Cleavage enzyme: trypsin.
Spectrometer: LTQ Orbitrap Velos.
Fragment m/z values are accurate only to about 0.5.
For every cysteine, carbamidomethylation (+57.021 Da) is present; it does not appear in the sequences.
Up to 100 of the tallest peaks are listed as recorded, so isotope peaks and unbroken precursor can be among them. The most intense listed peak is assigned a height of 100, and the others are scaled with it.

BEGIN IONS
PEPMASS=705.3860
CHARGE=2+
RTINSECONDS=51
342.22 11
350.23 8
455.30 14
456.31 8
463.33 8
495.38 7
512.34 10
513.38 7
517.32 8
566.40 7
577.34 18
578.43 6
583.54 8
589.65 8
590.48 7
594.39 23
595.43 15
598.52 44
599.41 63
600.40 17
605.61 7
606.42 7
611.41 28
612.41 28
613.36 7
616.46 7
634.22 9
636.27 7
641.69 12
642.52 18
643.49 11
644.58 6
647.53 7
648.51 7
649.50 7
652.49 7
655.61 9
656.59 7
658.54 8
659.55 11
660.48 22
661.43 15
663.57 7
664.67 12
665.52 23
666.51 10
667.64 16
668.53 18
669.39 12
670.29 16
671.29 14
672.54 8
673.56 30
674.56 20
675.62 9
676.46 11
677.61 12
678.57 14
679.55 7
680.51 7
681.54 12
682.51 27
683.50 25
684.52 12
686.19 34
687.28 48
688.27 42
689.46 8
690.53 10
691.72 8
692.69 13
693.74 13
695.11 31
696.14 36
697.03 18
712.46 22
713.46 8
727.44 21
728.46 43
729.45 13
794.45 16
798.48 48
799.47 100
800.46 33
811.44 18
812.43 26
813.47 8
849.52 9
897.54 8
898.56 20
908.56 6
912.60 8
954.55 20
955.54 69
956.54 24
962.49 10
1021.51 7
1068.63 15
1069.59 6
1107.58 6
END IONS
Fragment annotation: 342.22 = b3, 455.30 = b4, 495.38 = b5-NH3, 512.34 = b5, 594.39 = b6-NH3, 599.41 = y5, 600.40 = y5 iso1, 611.41 = b6, 682.51 = b7, 696.14 = precursor-H2O 2+, 728.46 = y6, 729.45 = y6 iso1, 794.45 = b8-NH3, 799.47 = y7, 800.46 = y7 iso1, 811.44 = b8, 898.56 = y8, 908.56 = b9, 955.54 = y9, 956.54 = y9 iso1, 1068.63 = y10, 1069.59 = y10 iso1
Leading candidate: VNQLGVAEPVVQ[Deamidated]R (0.75)